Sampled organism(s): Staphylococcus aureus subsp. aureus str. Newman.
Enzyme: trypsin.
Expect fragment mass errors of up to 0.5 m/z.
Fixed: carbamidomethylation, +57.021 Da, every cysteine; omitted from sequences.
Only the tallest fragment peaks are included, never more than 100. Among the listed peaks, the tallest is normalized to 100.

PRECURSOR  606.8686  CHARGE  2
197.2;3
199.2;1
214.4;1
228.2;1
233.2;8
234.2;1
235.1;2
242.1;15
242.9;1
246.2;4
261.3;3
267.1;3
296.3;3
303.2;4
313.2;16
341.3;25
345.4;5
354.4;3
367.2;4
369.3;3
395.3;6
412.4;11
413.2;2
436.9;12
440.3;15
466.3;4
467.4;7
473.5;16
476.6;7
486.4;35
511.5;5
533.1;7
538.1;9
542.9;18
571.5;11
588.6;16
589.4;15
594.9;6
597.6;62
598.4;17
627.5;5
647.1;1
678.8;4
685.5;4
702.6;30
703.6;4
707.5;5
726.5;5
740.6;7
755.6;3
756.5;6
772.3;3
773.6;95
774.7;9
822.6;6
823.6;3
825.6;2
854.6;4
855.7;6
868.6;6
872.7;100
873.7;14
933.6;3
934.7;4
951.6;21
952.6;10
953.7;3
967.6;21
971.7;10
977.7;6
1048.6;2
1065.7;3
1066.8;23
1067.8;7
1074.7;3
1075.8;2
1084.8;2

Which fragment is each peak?
b3 242.1
y2 246.2
b4 341.3
y3 345.4
a5 412.4
y8(2+) 436.9
b5 440.3
y4 473.5
y9(2+) 486.4
b6 511.5
y10(2+) 542.9
y5-17 or y11(2+) 571.5
y5 588.6
prec-18(2+) 597.6
y6-17 685.5
y6 702.6
y6+i 703.6
b8 740.6
y7-18 755.6
y7-17 756.5
y7 773.6
y7+i 774.7
y8-18 854.6
y8-17 855.7
b9 868.6
y8 872.7
y8+i 873.7
b10 967.6
y9 971.7
b11 1066.8

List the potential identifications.
1. AGLVVANDKVVK | 99%

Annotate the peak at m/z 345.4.
m/z 345.4 is identified as y3, representing the last 3 residues (VVK), charge 1+.